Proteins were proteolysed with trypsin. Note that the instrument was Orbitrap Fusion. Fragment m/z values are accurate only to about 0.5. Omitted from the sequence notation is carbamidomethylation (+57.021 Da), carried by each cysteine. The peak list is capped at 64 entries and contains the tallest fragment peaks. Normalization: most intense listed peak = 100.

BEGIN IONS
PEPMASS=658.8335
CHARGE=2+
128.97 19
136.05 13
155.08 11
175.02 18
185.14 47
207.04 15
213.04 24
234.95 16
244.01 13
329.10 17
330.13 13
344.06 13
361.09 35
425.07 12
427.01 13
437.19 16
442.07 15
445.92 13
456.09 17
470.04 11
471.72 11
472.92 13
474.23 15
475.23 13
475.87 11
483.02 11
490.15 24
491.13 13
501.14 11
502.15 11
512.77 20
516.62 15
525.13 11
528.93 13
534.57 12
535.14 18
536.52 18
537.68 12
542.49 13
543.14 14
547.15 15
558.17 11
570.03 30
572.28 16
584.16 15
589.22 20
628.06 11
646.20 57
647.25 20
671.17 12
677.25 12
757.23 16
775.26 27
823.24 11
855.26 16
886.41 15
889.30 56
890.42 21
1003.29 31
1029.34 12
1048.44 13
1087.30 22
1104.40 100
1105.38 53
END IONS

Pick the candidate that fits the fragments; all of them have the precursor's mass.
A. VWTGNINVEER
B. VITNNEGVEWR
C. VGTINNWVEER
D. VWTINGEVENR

Option B. The counts of b and y ions that match are 6 for A, 13 for B, 1 for C and 4 for D.

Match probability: 99%
Assignments: y1+ = 175.02, a2+ = 185.14, b2+ = 213.04, y2-NH3+ = 344.06, y2+ = 361.09, y3+ = 490.15, y8++ = 502.15, b5-NH3+ = 525.13, y4+ = 589.22, y5+ = 646.20, y5+ isotope = 647.25, b6+ = 671.17, y6-H2O+ = 757.23, y6+ = 775.26, y7+ = 889.30, y7+ isotope = 890.42, y8+ = 1003.29, y9+ = 1104.40, y9+ isotope = 1105.38